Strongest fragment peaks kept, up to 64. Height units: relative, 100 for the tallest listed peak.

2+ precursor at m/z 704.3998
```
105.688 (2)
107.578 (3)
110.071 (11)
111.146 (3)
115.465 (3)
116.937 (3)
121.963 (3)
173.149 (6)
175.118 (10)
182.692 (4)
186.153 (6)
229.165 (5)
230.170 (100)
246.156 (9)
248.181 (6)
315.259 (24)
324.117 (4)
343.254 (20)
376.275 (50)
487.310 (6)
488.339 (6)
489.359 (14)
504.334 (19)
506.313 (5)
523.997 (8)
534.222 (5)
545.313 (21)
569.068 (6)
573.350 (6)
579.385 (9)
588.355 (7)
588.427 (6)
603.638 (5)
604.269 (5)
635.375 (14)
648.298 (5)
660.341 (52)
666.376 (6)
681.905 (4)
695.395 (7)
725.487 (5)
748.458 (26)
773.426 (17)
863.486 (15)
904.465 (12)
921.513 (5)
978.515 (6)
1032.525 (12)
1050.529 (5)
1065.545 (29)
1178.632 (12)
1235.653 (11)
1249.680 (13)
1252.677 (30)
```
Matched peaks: 376.275 -> y1 +K[TMT6plex] | 504.334 -> y2 +Q | 635.375 -> y3 +M | 748.458 -> y4 +L | 863.486 -> y5 +D | 978.515 -> y6 +D | 1065.545 -> y7 +S | 343.254 -> b1 +[TMT6plex]-I | 545.313 -> b3 +SD | 660.341 -> b4 +D | 773.426 -> b5 +L | 904.465 -> b6 +M | 1032.525 -> b7 +Q | 487.310 -> y2-17 | 315.259 -> a1 | 695.395 -> prec-18^2 | 230.170 -> cleaved tag
Candidates:
- [TMT6plex]-ISDDLMQK[TMT6plex] (confidence 99%)
Molecular formula: C55[13C]8H108N12[15N]2O19S
Monoisotopic mass: 1406.7845 Da
Matched intensity: 62%
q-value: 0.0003
Protein: 26S proteasome non-ATPase regulatory subunit 3 (PSMD3, A0A8C0N607)
Position in protein: 187-194
Taxon: Canis lupus

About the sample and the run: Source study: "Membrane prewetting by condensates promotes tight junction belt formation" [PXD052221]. The sample comes from Canis lupus familiaris. Recorded for this sample: strain: MDCK-II. Enzyme: trypsin. Measured on Orbitrap Fusion Lumos.